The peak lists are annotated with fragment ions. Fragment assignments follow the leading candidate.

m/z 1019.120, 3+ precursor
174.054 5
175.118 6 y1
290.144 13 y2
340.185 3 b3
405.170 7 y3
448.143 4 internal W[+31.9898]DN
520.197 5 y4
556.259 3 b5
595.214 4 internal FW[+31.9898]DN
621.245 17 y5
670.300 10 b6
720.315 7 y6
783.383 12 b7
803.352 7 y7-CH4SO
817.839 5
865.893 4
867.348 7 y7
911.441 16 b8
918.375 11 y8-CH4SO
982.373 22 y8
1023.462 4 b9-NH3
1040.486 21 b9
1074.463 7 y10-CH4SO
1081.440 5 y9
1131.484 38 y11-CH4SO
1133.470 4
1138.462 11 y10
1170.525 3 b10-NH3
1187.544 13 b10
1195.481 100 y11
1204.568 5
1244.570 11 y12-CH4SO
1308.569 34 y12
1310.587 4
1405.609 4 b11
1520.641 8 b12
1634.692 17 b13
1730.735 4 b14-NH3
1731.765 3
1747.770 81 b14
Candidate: LPESENLQEFW[+31.9898]DNLIGGVDM[+15.9949]VTDDDR
Probability: 90%
Other candidates: none
Formula: C129H195N33O51S; Calculated monoisotopic mass: 3054.3400 Da; Share of listed intensity explained: 95%; Species: Homo sapiens; Observed mass: 3054.338 Da

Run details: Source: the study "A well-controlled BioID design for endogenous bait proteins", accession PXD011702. Sampled organism(s): Homo sapiens. Recorded for this sample: strain: HCT116; material: cells; treatment: doxorubicin and biotin; dose: doxorubicin 1 µM; biotin 50 µM; time: 24 h; medium: McCoy's 5A with dialyzed FBS; extract: streptavidin enrichment of biotinylated proteins. Proteolysis was carried out with trypsin. Recorded on Q Exactive. Processing: isotope clusters collapsed and converted to charge 1; other peaks left as measured.